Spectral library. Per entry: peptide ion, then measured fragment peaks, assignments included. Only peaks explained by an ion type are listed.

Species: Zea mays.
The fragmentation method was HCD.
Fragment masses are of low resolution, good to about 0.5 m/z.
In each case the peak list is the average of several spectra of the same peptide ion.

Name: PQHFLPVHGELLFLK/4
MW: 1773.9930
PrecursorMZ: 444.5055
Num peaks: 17
147.14 570 y1
363.23 999 b3
407.33 296 y3
478.97 898 y8++ or b8++
482.28 232 a4
492.36 107 b4-H2O
507.49 118 b9++
510.29 461 b4
520.35 431 y4
577.03 237 y10++
623.41 291 b5
633.47 451 y5
634.42 138 y5 isotope
692.49 38 a6
819.57 543 y7
820.58 191 y7 isotope
956.61 330 y8
Confidence: 99%

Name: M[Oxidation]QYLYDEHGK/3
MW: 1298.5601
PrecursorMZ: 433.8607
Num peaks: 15
136.10 999 Imm-Y
147.22 50 y1
204.20 127 y2
276.18 114 b2
341.26 179 y3
375.00 146 y6++
439.26 175 b3
440.25 31 b3 isotope
452.31 80 y4-H2O
470.34 104 y4
585.34 250 y5
586.36 49 y5 isotope
748.43 230 y6
749.43 57 y6 isotope
861.45 44 y7
Confidence: 99%

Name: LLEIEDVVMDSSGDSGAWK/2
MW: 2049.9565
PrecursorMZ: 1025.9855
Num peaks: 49
147.14 70 y1
159.10 112 Imm-W
199.26 618 a2
227.23 728 b2
316.24 64 y2-NH3
328.23 91 a3
333.26 213 y2
338.32 63 b3-H2O
356.25 805 b3
357.22 161 b3 isotope
404.34 64 y3
441.37 150 a4
443.25 65 y4-H2O
461.34 147 y4
469.33 287 b4
470.33 78 b4 isotope
548.33 553 y5
549.31 162 y5 isotope
570.41 166 a5
598.45 67 b5
663.39 86 y6
685.38 106 a6
713.48 220 b6
714.43 77 b6 isotope
720.43 221 y7
721.42 102 y7 isotope
784.50 66 a7
807.49 261 y8
812.56 154 b7
813.62 79 b7 isotope
894.47 641 y9
895.50 258 y9 isotope
1009.49 558 y10
1010.47 334 y10 isotope
1122.51 95 y11-H2O
1140.52 999 y11
1141.51 608 y11 isotope
1221.54 66 y12-H2O
1239.60 988 y12
1240.59 714 y12 isotope
1338.67 212 y13
1339.70 193 y13 isotope
1453.71 287 y14
1454.72 272 y14 isotope
1564.74 89 y15-H2O
1582.75 259 y15
1583.75 228 y15 isotope
1695.85 83 y16
1696.82 86 y16 isotope
Confidence: 99%